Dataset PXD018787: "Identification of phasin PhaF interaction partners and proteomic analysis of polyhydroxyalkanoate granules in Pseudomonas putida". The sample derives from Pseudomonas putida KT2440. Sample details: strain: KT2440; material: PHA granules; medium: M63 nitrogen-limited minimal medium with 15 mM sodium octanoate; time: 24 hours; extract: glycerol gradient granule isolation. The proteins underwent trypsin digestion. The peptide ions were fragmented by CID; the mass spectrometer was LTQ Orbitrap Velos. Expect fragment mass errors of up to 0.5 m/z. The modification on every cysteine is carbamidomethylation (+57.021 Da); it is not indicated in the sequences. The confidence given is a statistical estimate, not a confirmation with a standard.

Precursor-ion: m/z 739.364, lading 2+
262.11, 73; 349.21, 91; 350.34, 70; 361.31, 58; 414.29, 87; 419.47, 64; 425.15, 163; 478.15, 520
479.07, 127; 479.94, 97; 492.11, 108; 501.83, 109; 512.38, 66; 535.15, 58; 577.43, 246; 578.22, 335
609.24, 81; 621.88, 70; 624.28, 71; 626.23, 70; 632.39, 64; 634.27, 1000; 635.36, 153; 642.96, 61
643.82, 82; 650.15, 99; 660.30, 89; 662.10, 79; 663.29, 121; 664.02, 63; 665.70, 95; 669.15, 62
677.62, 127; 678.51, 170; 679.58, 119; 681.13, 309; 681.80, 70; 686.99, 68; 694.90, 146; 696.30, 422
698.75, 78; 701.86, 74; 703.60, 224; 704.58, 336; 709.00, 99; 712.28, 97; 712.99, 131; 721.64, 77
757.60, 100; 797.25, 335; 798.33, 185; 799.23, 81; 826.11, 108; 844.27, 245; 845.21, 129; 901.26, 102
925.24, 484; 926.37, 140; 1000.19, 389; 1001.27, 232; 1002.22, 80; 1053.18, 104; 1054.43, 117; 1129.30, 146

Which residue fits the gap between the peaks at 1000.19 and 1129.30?
The residue matching the gap of 129.11 is glutamate (E), residue mass 129.04.

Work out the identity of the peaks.
y_6 634.27
y_4 478.15
y_8 925.24
b_9 1000.19
y_7 797.25
y_10 2+ 578.22
b_6 681.13
b_7 844.27
b_9 13C 1001.27
y_7 13C 798.33
b_4 425.15
y_6 13C 635.36
b_10 1129.30
y_8 13C 926.37
b_7 13C 845.21
y_4 13C 479.07
b_6-H2O 663.29
y_9 1053.18
b_8 901.26
y_3 349.21
y_2 262.11
b_5-H2O 535.15

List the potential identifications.
  (-17.03)-QVLTQQYGVESSR | 0.99

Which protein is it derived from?
Outer membrane porin F (oprF, Q88L46), residues 296 to 308.

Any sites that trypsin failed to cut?
None present.

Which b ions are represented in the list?
b4, b6, b7, b8, b9 and b10.